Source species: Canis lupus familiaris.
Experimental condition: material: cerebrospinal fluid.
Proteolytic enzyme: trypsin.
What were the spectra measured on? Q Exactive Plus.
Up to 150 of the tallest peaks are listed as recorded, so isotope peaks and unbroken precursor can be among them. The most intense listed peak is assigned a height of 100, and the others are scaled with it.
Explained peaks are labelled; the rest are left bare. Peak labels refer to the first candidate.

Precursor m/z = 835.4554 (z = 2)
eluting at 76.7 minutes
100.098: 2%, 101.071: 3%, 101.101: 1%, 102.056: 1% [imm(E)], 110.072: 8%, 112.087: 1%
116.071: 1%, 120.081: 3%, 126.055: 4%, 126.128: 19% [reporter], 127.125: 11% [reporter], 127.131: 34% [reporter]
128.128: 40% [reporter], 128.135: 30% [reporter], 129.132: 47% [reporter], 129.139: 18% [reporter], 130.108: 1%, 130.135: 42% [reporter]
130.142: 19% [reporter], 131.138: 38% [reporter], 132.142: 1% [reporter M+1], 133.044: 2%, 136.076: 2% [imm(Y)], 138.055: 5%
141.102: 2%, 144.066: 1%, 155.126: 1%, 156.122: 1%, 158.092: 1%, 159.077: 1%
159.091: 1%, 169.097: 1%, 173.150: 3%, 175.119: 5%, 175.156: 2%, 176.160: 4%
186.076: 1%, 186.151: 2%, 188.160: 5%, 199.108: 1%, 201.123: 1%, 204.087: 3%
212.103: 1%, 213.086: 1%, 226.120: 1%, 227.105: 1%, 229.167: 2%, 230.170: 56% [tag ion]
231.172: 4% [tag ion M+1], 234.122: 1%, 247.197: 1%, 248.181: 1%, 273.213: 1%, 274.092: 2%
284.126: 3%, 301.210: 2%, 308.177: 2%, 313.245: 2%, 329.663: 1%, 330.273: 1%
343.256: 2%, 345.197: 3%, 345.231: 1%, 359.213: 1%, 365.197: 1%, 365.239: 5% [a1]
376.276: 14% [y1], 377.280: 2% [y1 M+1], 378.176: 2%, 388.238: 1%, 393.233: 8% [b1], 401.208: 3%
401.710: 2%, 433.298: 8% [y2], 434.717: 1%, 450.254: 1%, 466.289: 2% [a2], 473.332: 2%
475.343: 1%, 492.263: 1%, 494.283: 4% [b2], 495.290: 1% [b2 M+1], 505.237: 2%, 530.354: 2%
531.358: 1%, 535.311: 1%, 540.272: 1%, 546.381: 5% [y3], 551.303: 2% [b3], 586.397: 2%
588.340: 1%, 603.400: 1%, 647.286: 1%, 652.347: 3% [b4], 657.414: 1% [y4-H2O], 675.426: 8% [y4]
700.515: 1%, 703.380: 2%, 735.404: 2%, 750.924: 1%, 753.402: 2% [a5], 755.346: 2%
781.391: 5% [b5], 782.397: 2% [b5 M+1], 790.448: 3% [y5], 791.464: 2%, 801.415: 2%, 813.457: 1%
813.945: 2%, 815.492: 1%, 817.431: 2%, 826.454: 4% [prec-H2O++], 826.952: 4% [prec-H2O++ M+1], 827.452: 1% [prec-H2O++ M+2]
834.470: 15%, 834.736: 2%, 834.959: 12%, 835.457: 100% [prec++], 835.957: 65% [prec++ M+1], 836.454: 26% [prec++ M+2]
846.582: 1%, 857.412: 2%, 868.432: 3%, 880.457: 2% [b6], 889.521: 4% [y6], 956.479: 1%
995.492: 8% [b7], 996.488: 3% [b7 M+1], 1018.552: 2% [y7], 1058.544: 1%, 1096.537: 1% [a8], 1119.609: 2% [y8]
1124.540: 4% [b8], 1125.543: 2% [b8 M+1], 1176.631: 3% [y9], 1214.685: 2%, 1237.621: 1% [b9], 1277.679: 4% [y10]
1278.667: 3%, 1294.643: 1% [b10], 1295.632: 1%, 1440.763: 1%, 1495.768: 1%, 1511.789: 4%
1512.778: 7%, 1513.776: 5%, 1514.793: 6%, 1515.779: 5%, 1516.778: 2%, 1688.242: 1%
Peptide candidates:
* [+229.1629]-YTGTEVDELGK[+229.1629] [99%]
Monoisotopic mass: 1668.8976 Da; Error: -0.8 ppm; Observed mass: 1668.896 Da; Residues the ladder does not order: none